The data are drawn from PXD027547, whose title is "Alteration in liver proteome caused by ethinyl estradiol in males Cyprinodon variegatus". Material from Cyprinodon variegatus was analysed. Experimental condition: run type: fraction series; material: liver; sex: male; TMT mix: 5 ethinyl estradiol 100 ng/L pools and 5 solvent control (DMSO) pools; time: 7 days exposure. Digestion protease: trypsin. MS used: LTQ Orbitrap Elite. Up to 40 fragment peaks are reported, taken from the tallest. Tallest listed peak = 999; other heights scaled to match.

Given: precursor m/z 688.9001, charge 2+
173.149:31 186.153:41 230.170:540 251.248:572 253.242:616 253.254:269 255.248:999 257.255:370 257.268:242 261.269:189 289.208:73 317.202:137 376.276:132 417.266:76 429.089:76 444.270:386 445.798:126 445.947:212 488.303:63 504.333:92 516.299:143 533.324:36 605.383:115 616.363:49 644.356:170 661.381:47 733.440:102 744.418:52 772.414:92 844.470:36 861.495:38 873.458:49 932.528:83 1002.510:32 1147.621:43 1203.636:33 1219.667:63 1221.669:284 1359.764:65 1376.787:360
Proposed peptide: [TMT6plex]-SQAQQTQK[TMT6plex] [0.99]
Calculated mass: 1375.7825 Da; Precursor mass error: +2.3 ppm; Bond coverage: 7 of 7; From protein: LSM12 homolog b (A0A3Q2E003); Stretches of unproven order: none
Identified fragments: 230.170 is tag ion, 289.208 is a1, 317.202 is b1, 376.276 is y1, 417.266 is a2, 488.303 is a3, 504.333 is y2, 516.299 is b3, 605.383 is y3, 616.363 is a4, 644.356 is b4, 733.440 is y4, 744.418 is a5, 772.414 is b5, 844.470 is y5-NH3, 861.495 is y5, 873.458 is b6, 932.528 is y6, 1376.787 is precursor